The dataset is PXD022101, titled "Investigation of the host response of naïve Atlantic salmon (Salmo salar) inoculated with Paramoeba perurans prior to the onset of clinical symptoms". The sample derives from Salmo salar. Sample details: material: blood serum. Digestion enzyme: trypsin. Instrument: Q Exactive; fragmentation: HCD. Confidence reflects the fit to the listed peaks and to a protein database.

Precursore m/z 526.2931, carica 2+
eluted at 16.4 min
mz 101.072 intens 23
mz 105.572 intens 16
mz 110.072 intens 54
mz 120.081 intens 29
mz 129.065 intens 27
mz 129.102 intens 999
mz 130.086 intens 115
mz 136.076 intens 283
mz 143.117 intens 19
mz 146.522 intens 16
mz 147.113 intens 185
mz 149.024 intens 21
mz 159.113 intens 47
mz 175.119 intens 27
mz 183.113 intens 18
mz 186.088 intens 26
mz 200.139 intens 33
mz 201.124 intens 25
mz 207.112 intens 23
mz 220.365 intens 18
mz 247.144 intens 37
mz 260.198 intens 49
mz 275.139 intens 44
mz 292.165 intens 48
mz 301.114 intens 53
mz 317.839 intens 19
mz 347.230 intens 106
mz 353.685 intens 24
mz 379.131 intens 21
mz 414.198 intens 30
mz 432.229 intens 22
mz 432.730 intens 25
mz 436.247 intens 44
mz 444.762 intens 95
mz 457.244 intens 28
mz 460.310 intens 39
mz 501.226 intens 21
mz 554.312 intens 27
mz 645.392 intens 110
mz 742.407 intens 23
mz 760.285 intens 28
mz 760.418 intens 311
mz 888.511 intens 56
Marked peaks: 147.113 y1 | 260.198 y2 | 347.230 y3 | 460.310 y4 | 645.392 y6 | 760.418 y7 | 888.511 y8 | 444.762 y8^2 | 292.165 b2 | 129.102 y1-H2O | 130.086 y1-NH3 | 742.407 y7-H2O | 436.247 y8-NH3^2 | 275.139 b2-NH3 | 183.113 int(LS-H2O) | 186.088 int(GQ) | 201.124 int(LS) | 301.114 int(DGQ) | 414.198 int(DGQL) | 101.072 Q immonium | 136.076 Y immonium
Peptide call: YKDGQLSLK - near certain
Modifications: none | Formula: C47H78N12O15 | Matched intensity: 82% | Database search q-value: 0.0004 | Protein's organism: Salmo salar | Residues the ladder does not order: G4-Q5